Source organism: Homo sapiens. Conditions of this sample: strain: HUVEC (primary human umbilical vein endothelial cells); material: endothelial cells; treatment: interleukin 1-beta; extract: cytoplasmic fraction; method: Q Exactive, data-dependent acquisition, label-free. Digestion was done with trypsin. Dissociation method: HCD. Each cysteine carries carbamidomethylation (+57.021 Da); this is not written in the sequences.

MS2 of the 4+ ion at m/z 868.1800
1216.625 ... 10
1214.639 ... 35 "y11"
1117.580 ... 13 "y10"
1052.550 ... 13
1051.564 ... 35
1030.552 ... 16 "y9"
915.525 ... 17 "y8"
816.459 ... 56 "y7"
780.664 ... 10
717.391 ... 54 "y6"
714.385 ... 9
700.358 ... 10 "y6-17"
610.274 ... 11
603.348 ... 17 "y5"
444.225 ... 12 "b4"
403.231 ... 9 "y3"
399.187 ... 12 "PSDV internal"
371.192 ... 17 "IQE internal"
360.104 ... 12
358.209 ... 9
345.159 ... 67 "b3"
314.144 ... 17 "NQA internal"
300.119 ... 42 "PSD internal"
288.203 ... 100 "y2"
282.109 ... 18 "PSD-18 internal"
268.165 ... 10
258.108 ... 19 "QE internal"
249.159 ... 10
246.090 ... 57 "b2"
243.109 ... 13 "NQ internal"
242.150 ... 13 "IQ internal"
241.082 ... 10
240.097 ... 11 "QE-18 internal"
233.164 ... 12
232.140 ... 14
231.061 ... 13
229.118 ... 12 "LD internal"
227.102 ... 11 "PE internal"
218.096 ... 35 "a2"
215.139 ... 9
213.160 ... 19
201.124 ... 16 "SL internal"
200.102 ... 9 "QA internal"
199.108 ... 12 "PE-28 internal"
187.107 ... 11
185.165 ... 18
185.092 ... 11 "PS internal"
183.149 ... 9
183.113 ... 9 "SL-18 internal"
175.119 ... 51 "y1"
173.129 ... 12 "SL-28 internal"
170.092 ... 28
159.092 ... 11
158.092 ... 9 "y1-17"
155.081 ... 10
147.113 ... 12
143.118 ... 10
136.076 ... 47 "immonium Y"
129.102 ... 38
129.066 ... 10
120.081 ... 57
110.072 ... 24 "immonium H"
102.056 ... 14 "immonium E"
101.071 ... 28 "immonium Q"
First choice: NMVVNQAQSCPEHIIYIQEPSDVVNSLDLR selected as M+1
Est. probability: 0.90
Modifications: only the fixed ones
Bond coverage: 13 of 29
Organism: Homo sapiens
Measured neutral mass: 3468.691 Da (M+1 peak)